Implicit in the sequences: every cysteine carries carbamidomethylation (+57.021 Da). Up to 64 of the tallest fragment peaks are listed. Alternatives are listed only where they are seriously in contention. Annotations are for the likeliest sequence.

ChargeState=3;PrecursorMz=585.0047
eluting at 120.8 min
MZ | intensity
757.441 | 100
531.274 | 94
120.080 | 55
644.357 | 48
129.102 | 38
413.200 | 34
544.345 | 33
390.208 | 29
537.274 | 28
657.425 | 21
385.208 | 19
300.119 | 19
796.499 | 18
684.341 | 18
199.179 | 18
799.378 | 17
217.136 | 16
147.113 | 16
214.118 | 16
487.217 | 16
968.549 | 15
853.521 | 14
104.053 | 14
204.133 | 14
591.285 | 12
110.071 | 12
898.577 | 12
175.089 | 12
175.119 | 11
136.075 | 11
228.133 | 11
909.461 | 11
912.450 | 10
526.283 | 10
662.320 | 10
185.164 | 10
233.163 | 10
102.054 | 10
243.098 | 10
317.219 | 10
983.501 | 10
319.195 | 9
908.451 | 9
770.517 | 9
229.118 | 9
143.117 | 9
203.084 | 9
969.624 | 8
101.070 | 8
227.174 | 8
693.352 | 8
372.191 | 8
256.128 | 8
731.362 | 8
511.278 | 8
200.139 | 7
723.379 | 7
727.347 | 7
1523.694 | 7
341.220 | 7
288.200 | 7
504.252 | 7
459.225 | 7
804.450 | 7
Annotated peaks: 129.102 -> y1-H2O; 544.345 -> y6; 657.425 -> y7; 147.113 -> y1; 214.118 -> b3; 204.133 -> y2; 898.577 -> y10; 912.450 -> b13; 317.219 -> y3; 983.501 -> b14; 770.517 -> y8; 969.624 -> y11
Shortlist:
1. GGVIGGGSGAAAGAIIGGLIGK | 0.90
Elemental formula: C76H133N23O24; Theoretical neutral mass: 1751.9894 Da; Error: +1.6 ppm; Share of listed intensity explained: 18%; Bond coverage: 10 of 21; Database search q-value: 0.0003; Neutral mass: 1751.992 Da; Order not shown by the fragments: G1-V3, I4-A11, G17-L19

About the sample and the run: Pellets and lyophilized supernatants were lysed in SDS/TEAB, reduced with DTT, alkylated with IAA and trypsin-digested on S-Trap columns. 1D nanoLC-MS/MS ran on a 75 cm C18 column with a 140 min gradient on an Orbitrap Exploris 480, top-15 DDA. Digestion was done with trypsin. Run on Orbitrap Exploris 480, fragmented with HCD.